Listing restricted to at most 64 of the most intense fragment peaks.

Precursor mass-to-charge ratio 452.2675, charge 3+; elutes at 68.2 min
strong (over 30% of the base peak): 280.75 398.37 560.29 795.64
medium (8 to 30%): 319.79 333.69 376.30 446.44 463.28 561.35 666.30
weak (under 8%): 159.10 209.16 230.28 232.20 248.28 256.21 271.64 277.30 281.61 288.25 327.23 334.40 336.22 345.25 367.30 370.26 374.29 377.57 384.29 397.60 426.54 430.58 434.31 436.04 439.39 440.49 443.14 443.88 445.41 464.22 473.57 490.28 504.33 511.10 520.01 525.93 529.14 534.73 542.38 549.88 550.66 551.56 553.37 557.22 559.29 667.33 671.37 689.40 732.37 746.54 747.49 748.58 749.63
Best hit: [+229.1629]-HWLEPSK[+229.1629]
Reliability: 0.99
Precursor mass error: -0.3 ppm; Share of listed intensity explained: 70%; Bond coverage: 6 of 6; Source protein: Narbonolide/10-deoxymethynolide synthase PikA1 (PAPYR_8948, A0ABQ8U9J5); Protein's organism: Paratrimastix pyriformis; Residues the ladder does not order: none
Assignments: b4^2+ 398.37 | y3^2+ 280.75 | y3 560.29 | b4 795.64 | b3^2+ 333.69 | y2 463.28 | b3 666.30 | y1 376.30 | y3 M+1 561.35 | b2 553.37 | y4 689.40 | b1 367.30 | y4^2+ 345.25 | b6^2+ 490.28 | y3-H2O 542.38 | imm W 159.10 | y2 M+1 464.22 | b3 M+1 667.33

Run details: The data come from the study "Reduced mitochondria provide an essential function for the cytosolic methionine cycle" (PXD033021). organism=Paratrimastix pyriformis. Proteins were subjected to digestion with trypsin. These are CID spectra acquired on Orbitrap Fusion. Fragment masses are of low resolution, good to about 0.5 m/z.